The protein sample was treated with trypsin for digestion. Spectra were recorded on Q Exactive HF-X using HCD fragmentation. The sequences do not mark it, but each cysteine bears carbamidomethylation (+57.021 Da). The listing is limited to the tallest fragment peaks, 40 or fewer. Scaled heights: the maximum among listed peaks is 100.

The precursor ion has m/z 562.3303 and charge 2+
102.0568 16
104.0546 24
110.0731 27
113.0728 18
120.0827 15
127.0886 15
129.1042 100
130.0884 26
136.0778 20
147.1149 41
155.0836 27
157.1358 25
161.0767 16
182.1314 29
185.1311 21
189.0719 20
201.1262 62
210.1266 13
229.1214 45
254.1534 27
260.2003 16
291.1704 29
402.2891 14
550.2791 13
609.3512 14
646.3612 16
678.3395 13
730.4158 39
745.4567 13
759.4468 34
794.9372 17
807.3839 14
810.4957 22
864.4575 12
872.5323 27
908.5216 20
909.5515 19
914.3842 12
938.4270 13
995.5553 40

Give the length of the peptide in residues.
10 residues long.

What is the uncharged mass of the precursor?
1122.646 Da; that is (m/z − 1.00728) times 2.

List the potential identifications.
1. KSYGSLEVLK - 0.99

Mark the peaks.
102.0568 Imm-E, 129.1042 y1-H2O, 130.0884 y1-NH3, 136.0778 Imm-Y, 147.1149 y1, 260.2003 y2, 745.4567 y7, 864.4575 b8, 908.5216 y8, 995.5553 y9

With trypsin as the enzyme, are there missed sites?
Number missed: 1, directly after K1.

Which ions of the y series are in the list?
y1, y2, y7, y8 and y9.

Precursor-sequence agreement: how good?
Against the calculated m/z of 562.3215, the error is +15.6 ppm.